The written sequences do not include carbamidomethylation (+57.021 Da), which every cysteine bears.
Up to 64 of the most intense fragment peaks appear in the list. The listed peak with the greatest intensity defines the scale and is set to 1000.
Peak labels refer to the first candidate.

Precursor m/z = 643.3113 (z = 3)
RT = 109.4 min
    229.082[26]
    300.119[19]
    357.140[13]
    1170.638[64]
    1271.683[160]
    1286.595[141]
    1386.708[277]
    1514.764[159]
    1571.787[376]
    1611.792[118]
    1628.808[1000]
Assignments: y11 (1170.638) | y12 (1271.683) | y13 (1386.708) | y14 (1514.764) | y15 (1571.787) | y16 (1628.808) | b2 (229.082) | b3 (300.119) | b4 (357.140) | y16-NH3 (1611.792)
Peptide: (ac)-ADAGGQDTNTVVSRPNAGR
Certainty: fairly confident, 90%
Could also be: n/a
Mods: acetylation on the N-terminus
Mass error: -1.2 ppm
Cleavages seen: 7 of 18
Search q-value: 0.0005
Measured neutral mass: 1926.912 Da

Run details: Sampled organism(s): Physcomitrium patens. The sample was digested using trypsin. MS instrument: LTQ Orbitrap Velos.